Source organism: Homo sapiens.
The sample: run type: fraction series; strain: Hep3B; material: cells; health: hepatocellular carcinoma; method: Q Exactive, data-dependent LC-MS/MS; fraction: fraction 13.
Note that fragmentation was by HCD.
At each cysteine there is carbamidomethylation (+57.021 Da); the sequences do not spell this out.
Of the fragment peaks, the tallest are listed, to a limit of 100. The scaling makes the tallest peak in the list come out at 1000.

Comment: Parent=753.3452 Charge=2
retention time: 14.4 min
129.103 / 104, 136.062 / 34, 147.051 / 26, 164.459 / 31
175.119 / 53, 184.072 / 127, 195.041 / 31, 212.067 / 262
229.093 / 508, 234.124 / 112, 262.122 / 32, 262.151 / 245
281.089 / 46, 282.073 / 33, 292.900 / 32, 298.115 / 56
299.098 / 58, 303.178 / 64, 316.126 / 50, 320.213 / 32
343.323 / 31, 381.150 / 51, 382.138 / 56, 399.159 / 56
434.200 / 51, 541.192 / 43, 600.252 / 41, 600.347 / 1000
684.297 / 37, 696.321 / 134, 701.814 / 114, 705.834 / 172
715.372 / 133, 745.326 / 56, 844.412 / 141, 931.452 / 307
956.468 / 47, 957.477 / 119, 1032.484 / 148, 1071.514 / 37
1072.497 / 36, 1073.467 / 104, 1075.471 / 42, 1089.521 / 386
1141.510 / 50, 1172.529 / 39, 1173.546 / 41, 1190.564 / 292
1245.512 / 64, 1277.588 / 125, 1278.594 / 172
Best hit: NNSTGTSEDPSLQR (confidence 0.99)
Calculated mass: 1504.6754 Da; Error: +0.3 ppm; Intensity explained: 67%; Protein: BAR/IMD domain-containing adapter protein 2-like 1 (BAIAP2L1, Q9UHR4); Location: 315-328; Observed mass: 1504.676 Da
Peaks accounted for: y5 = 600.35; b2 = 229.09; y10 = 1089.52; y8 = 931.45; y11 = 1190.56; b2-NH3 = 212.07; y12+i = 1278.59; y9 = 1032.48; y7 = 844.41; y13^2 = 696.32; y6 = 715.37; y12 = 1277.59; y2 = 303.18; b3-NH3 = 299.10; b4-H2O = 399.16; b3-H2O = 298.12; y1 = 175.12; b3 = 316.13; y11-NH3 = 1173.55; y10-H2O = 1071.51; y10-NH3 = 1072.50